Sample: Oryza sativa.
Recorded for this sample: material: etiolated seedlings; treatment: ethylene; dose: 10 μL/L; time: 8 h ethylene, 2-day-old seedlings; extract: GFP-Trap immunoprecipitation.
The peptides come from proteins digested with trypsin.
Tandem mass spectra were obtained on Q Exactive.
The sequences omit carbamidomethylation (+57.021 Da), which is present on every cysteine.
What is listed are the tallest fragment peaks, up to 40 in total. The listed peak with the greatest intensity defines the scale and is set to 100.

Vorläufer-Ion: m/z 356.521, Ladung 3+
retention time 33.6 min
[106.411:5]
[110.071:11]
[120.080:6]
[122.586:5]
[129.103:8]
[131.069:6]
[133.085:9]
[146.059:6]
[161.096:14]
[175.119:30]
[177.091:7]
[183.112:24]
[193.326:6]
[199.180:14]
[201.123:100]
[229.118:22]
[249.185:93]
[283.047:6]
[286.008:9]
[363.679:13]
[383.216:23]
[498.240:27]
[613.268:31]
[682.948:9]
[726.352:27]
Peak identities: 201.123 a2+, 613.268 y5+, 175.119 y1+, 726.352 y6+, 498.240 y4+, 383.216 y3+, 229.118 b2+, 363.679 y6++, 110.071 immonium H
Candidate: LDLLDDAHR
Chance of being right: 99%
Close rivals: none in contention
Modifications: none
Chemical formula: C45H74N14O16
Calculated monoisotopic mass: 1066.5407 Da
Bond coverage: 6 of 8
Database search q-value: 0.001
From protein: Abscisic acid receptor PYL10 (PYL10, Q7XBY6)
Location: 114-122
Protein's organism: Oryza sativa
Neutral mass: 1066.541 Da